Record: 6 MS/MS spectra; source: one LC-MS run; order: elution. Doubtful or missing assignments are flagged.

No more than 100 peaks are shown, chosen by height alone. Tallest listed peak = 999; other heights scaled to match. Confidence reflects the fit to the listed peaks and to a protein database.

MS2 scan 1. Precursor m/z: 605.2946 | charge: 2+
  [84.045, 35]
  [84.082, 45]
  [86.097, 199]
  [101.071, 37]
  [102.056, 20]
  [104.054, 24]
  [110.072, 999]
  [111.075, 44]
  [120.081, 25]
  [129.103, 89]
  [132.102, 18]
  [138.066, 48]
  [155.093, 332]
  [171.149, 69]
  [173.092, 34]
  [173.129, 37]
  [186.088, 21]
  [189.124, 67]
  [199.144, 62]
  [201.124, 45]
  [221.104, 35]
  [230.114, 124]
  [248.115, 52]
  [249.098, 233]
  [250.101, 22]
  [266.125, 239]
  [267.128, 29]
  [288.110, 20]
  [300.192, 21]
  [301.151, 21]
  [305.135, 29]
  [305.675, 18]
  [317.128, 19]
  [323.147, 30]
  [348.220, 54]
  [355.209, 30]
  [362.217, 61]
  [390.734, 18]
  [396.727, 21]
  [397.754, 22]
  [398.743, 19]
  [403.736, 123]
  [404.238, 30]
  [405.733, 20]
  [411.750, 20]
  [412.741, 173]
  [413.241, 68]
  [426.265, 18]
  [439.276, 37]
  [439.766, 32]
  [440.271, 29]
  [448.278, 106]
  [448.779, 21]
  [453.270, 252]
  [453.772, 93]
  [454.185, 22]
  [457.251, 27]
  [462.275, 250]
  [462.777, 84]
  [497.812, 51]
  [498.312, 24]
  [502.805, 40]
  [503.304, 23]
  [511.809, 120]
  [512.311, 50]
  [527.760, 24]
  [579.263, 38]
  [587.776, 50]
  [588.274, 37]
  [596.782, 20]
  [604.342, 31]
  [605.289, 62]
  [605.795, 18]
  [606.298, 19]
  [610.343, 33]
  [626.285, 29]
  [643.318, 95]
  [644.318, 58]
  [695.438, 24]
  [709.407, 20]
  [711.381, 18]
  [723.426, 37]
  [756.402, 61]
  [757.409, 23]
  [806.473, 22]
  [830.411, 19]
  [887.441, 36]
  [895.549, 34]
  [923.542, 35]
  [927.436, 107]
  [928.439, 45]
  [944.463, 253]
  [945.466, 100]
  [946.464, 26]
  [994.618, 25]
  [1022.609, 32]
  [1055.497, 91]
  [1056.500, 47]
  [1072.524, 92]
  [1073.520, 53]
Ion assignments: 110.072 (H immonium); 944.463 (y9); 266.125 (b2); 249.098 (b2-NH3); 86.097 (L/I immonium); 230.114 (y2); 927.436 (y9-NH3); 945.466 (y9+i); 643.318 (y6); 1072.524 (y10); 1055.497 (y10-NH3); 756.402 (y7); 644.318 (y6+i); 1073.520 (y10+i); 248.115 (b2-H2O); 1056.500 (y10-NH3+i); 928.439 (y9-NH3+i); 111.075 (H immonium+i); 101.071 (Q immonium); 887.441 (y8); 84.045 (E-H2O immonium); 323.147 (b3); 626.285 (y6-NH3); 267.128 (b2+i); 305.135 (b3-H2O); 457.251 (y4); 946.464 (y9+2i); 104.054 (M immonium); 527.760 (y10-H2O^2); 757.409 (y7+i); 250.101 (b2-NH3+i); 454.185 (b4); 301.151 (y3); 186.088 (int QG); 596.782 (precursor-NH3^2); 102.056 (E immonium); 317.128 (int QGM)
Suggested sequence: HQGMLGERAPN, probability 90%
Calculated monoisotopic mass: 1208.5720 Da
Mass error: +2.2 ppm

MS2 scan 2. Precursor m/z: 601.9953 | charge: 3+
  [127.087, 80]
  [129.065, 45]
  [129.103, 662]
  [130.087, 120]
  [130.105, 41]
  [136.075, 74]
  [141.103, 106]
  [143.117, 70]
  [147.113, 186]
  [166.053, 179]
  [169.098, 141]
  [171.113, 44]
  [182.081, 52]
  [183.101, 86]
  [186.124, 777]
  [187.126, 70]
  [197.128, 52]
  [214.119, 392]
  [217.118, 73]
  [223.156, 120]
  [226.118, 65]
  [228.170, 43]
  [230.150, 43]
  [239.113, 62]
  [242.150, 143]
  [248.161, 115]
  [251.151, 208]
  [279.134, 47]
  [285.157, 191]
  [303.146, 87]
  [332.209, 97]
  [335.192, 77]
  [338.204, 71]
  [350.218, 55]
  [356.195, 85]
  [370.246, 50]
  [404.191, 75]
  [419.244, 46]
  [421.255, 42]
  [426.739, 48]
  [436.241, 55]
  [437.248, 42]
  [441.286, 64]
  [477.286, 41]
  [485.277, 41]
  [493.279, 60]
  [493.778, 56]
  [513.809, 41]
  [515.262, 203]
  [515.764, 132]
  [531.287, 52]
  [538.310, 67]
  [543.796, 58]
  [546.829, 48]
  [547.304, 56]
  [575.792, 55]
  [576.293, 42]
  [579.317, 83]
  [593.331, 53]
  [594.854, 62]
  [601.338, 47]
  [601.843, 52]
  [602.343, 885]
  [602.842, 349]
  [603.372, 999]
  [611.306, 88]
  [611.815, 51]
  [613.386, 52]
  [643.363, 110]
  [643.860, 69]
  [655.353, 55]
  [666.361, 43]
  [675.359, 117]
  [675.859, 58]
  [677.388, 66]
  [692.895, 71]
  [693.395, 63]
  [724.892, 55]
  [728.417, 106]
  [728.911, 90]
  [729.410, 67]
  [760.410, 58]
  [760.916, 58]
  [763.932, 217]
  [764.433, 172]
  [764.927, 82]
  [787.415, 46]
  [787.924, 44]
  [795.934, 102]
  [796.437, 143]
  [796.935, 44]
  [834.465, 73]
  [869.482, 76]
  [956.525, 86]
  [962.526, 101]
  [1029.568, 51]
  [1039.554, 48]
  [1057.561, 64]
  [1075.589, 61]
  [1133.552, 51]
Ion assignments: 186.124 (a2); 214.119 (b2); 763.932 (y15-CH4SO^2); 285.157 (b3); 166.053 (y1); 764.433 (y15-CH4SO^2+i); 796.437 (y15^2+i); 242.150 (int VAA); 675.359 (y12^2); 643.363 (y12-CH4SO^2); 728.417 (y6-CH4SO); 795.934 (y15^2); 611.306 (y11^2); 356.195 (b4); 692.895 (y13-CH4SO^2); 187.126 (a2+i); 643.860 (y12-CH4SO^2+i); 677.388 (y5); 226.118 (int APG); 693.395 (y13-CH4SO^2+i); 543.796 (y10-CH4SO^2); 760.916 (y14^2+i); 675.859 (y12^2+i); 760.410 (y14^2); 724.892 (y13^2); 575.792 (y10^2); 613.386 (y5-CH4SO); 1133.552 (y10-NH3); 370.246 (int AAVK); 787.415 (y15-NH3^2); 796.935 (y15^2+2i); 787.924 (y15-NH3^2+i); 666.361 (y12-H2O^2); 576.293 (y10^2+i)
Suggested sequence: NVAAVKAPGFGDRRKAM(ox), probability 90%
Calculated monoisotopic mass: 1802.9574 Da
Mass error: +3.7 ppm

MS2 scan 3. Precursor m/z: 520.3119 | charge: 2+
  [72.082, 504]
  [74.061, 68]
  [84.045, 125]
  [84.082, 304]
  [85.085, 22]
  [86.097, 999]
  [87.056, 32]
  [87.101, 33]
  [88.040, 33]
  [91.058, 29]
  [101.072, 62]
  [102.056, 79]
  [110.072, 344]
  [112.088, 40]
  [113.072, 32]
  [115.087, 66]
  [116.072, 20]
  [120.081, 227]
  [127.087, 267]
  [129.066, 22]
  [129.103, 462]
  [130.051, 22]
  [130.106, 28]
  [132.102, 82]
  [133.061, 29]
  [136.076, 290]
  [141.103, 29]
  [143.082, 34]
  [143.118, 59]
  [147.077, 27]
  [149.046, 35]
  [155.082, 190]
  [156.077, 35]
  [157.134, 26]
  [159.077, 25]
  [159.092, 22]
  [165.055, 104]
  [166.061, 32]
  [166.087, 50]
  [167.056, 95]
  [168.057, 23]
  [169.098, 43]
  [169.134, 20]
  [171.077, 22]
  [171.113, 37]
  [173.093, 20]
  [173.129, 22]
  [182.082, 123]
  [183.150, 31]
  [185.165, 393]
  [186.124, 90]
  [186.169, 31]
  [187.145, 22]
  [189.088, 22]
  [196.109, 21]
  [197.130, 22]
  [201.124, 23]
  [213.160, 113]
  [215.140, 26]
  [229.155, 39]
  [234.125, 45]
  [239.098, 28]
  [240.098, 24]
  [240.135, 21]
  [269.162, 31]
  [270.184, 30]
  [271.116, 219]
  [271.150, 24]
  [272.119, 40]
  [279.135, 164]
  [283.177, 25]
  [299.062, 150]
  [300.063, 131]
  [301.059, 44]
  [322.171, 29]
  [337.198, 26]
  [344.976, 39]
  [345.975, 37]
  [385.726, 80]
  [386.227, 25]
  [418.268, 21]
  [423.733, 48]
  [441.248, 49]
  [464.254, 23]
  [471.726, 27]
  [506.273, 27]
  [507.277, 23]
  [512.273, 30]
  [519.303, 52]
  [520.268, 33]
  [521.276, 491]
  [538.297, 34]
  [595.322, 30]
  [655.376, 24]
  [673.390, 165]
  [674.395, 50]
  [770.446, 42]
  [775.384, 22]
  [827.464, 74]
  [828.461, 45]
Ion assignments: 86.097 (L/I immonium); 72.082 (V immonium); 185.165 (a2); 84.082 (K-NH3 immonium); 673.390 (y7); 213.160 (b2); 132.102 (y1); 385.726 (y8^2); 827.464 (y9); 74.061 (T immonium); 674.395 (y7+i); 441.248 (int PGTGK); 828.461 (y9+i); 770.446 (y8); 538.297 (int PPGTGK); 87.101 (L/I immonium+i); 186.169 (a2+i); 270.184 (b3); 215.140 (y2-H2O); 337.198 (y7^2); 386.227 (y8^2+i); 655.376 (y7-H2O); 85.085 (K-NH3 immonium+i); 418.268 (y4)
Suggested sequence: IVGPPGTGKTL, probability 70% or LVGPPGTGKTL, probability 20%
Mass alone cannot separate the I and L versions.

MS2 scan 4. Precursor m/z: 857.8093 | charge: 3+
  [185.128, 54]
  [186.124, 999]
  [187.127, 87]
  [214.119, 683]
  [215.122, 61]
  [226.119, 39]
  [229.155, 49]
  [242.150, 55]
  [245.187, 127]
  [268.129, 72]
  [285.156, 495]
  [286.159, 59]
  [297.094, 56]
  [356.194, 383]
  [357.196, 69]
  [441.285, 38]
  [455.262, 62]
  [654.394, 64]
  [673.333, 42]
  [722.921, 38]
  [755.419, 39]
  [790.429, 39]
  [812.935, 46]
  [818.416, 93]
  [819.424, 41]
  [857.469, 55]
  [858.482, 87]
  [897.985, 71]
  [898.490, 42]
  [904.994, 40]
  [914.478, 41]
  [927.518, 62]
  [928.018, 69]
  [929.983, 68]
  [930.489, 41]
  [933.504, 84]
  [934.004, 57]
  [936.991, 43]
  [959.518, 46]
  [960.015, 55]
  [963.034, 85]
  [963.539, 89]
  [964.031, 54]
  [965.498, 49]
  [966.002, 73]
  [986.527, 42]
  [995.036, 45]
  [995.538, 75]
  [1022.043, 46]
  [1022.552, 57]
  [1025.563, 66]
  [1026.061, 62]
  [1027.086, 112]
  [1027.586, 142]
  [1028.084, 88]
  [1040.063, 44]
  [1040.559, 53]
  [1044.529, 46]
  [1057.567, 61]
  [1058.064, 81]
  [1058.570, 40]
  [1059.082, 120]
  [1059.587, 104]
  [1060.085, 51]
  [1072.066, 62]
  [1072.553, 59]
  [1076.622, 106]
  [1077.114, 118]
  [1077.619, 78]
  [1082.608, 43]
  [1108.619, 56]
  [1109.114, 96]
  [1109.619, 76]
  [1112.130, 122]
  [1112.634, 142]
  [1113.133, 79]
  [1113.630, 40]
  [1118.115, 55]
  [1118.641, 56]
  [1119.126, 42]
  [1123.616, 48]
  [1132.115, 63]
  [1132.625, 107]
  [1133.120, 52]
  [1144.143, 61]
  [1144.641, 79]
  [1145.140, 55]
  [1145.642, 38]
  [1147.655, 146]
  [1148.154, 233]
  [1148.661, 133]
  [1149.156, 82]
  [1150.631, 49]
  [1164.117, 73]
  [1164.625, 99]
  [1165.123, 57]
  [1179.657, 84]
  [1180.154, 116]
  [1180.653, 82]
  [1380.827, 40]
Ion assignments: 186.124 (a2); 214.119 (b2); 285.156 (b3); 356.194 (b4); 1148.154 (y22-CH4SO^2+i); 1147.655 (y22-CH4SO^2); 1112.634 (y21-CH4SO^2+i); 1027.586 (y19-CH4SO^2+i); 1148.661 (y22-CH4SO^2+2i); 245.187 (y2); 1112.130 (y21-CH4SO^2); 1059.082 (y19^2); 1180.154 (y22^2+i); 1027.086 (y19-CH4SO^2); 1132.625 (y10); 1076.622 (y20-CH4SO^2); 1059.587 (y19^2+i); 1164.625 (b22^2+i); 1109.114 (y20^2+i); 963.539 (y18-CH4SO^2+i); 1028.084 (y19-CH4SO^2+2i); 187.127 (a2+i); 963.034 (y18-CH4SO^2); 933.504 (y8); 1179.657 (y22^2); 1149.156 (y22-CH4SO^2+3i); 1180.653 (y22^2+2i); 1113.133 (y21-CH4SO^2+2i); 1144.641 (y21^2+i); 1109.619 (y20^2+2i); 995.538 (b11-NH3); 1164.117 (b22^2); 268.129 (b3-NH3); 928.018 (y17-CH4SO^2+i); 357.196 (b4+i); 654.394 (b7); 1072.066 (b20^2); 455.262 (b5); 927.518 (y17-CH4SO^2); 1144.143 (y21^2); 215.122 (b2+i); 286.159 (b3+i); 1165.123 (b22^2+2i); 1108.619 (y20^2); 960.015 (y17^2+i); 242.150 (int VAA); 1145.140 (y21^2+2i); 185.128 (int IA); 1060.085 (y19^2+2i); 959.518 (y17^2); 995.036 (y18^2); 986.527 (y9-H2O); 1380.827 (y12-CH4SO); 1113.630 (y21-CH4SO^2+3i); 226.119 (int APG); 722.921 (y12^2); 1145.642 (y21^2+3i)
Suggested sequence: NVAAVKAPGFGDRRKAM(ox)LEDIAIL, probability 99%
Calculated monoisotopic mass: 2570.4003 Da
Mass error: +2.3 ppm
Species: Nitrospira moscoviensis

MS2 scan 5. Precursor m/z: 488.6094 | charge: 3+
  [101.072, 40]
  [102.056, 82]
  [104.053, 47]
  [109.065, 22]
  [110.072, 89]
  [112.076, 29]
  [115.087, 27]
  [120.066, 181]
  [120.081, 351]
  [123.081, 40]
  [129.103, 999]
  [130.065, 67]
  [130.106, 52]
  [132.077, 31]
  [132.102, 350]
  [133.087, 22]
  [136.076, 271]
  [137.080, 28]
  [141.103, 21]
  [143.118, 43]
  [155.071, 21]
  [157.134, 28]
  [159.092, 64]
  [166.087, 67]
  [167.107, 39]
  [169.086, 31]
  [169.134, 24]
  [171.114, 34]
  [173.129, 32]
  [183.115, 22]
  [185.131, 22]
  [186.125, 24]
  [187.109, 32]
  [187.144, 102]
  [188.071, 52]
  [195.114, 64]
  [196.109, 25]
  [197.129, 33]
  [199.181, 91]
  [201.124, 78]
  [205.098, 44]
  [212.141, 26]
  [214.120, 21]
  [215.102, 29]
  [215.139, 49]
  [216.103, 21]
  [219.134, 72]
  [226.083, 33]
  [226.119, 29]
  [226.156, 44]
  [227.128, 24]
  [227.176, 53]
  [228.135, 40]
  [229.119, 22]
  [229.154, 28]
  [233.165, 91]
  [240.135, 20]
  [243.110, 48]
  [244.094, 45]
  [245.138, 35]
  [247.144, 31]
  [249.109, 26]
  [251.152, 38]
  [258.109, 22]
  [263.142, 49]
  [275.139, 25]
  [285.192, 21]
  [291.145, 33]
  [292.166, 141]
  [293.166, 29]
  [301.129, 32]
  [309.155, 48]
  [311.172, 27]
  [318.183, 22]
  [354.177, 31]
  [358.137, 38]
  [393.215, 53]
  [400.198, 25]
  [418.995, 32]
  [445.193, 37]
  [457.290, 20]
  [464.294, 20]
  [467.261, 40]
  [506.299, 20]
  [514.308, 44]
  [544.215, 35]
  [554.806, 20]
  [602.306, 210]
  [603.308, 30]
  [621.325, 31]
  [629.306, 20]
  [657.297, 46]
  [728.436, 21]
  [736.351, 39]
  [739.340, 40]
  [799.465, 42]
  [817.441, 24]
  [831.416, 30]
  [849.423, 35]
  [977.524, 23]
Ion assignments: 132.102 (y1); 136.076 (Y immonium); 292.166 (b2); 227.176 (y2-H2O); 393.215 (b3); 101.072 (Q immonium); 736.351 (b6); 245.138 (b4-NH3^2); 621.325 (b5); 831.416 (b7-H2O); 137.080 (Y immonium+i); 275.139 (b2-NH3); 977.524 (b8); 506.299 (b4)
Suggested sequence: YKTIDDLKNQIL, probability 98%
Calculated monoisotopic mass: 1462.8031 Da
Mass error: +2.2 ppm
Species: Homo sapiens

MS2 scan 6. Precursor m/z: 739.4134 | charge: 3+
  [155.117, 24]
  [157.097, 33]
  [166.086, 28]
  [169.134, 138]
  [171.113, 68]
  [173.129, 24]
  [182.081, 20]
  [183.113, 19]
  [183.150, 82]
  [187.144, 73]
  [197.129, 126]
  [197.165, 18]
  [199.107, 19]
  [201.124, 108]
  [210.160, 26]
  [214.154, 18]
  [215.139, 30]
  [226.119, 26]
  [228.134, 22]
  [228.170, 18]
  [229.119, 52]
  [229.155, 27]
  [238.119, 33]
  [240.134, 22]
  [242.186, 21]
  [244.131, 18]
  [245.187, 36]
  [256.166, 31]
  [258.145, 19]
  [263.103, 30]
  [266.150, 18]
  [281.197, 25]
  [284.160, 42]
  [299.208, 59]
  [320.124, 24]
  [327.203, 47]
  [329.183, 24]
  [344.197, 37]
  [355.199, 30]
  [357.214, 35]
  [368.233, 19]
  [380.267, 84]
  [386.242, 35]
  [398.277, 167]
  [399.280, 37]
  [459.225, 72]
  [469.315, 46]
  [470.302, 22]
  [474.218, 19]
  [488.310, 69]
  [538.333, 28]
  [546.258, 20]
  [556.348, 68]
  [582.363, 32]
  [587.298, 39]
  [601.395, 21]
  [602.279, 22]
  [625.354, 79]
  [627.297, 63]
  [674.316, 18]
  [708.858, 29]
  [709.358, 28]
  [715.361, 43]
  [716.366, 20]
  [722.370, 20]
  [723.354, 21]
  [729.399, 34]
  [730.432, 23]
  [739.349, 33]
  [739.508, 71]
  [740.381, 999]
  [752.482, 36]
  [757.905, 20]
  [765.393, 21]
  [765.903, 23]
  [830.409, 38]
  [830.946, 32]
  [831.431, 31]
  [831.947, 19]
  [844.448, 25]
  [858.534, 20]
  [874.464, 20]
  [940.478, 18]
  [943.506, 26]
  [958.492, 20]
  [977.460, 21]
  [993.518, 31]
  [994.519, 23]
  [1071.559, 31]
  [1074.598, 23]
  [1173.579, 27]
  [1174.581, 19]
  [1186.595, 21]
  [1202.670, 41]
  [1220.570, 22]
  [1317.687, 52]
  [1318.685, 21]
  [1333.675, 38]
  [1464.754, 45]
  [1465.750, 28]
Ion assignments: 398.277 (b4); 380.267 (b4-H2O); 459.225 (int PVFD); 488.310 (y4); 556.348 (b6); 171.113 (b2); 299.208 (b3); 1317.687 (y12); 327.203 (b7^2); 469.315 (b5); 1464.754 (y13); 284.160 (int SPV); 1202.670 (y11); 399.280 (b4+i); 344.197 (int PVF); 245.187 (y2); 357.214 (y6-NH3^2); 386.242 (int KVAS); 830.946 (y15^2); 355.199 (int VASP); 538.333 (b6-H2O); 1465.750 (y13+i); 281.197 (b3-H2O); 320.124 (int FDG); 730.432 (y6); 1074.598 (y9); 470.302 (y4-H2O); 240.134 (int VAS-H2O); 1318.685 (y12+i); 601.395 (y5); 874.464 (y16^2); 858.534 (y7); 258.145 (int VAS); 474.218 (int SEKE); 266.150 (int SPV-H2O)
Suggested sequence: GIKVASPVFDGASEKEIKDLL, probability 99%
Calculated monoisotopic mass: 2215.2100 Da
Mass error: +3.8 ppm
Species: Nitrospira moscoviensis

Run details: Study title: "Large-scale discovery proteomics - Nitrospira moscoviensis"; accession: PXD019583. organism=Nitrospira moscoviensis. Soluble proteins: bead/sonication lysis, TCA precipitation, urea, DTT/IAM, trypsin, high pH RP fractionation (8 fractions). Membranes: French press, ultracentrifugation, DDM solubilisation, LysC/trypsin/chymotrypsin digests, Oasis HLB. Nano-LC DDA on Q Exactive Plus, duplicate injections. Proteins were proteolysed with chymotrypsin.